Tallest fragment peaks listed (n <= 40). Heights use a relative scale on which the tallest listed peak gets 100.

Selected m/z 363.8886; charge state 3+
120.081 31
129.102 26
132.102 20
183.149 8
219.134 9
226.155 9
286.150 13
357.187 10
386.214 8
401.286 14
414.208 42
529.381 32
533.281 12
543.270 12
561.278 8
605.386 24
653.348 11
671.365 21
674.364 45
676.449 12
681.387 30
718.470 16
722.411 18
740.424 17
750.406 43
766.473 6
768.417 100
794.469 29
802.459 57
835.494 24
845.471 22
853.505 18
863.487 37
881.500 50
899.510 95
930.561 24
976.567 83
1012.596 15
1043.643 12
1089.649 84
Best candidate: REAGFKRLL [0.99]
Chemical formula: C49H84N16O12 | Calculated monoisotopic mass: 1088.6455 Da | Explained intensity: 30% | Bonds covered: 7 of 8 | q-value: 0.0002 | Source protein: DNA topoisomerase 2-binding protein 1 (TOPBP1, Q92547)
Interpreted peaks: 132.102: y1 +L | 401.286: y3 +RL | 529.381: y4 +K | 676.449: y5 +F | 286.150: b2 +RE | 357.187: b3 +A | 414.208: b4 +G | 561.278: b5 +F | 845.471: b7 +KR | 543.270: b5-H2O | 671.365: b6-H2O | 386.214: a4 | 533.281: a5 | 1089.649: p | 120.081: F immonium

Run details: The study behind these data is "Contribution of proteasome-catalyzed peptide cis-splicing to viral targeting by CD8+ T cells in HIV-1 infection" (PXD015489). Source species: Homo sapiens. Cells lysed, HLA-I complexes immunoprecipitated with W6/32, peptides acid-eluted, RP-HPLC fractionated (odd/even pools without beta2-microglobulin), label-free LC-MS/MS on Orbitrap Fusion Lumos with de novo sequencing. Sample conditions: strain: C8166; material: T cell line cells; treatment: HIV-1 IIIB infection; extract: HLA class I-bound peptides (W6/32 immunoprecipitation). Enzyme: none (no digestion step). What were the spectra measured on? Orbitrap Fusion Lumos.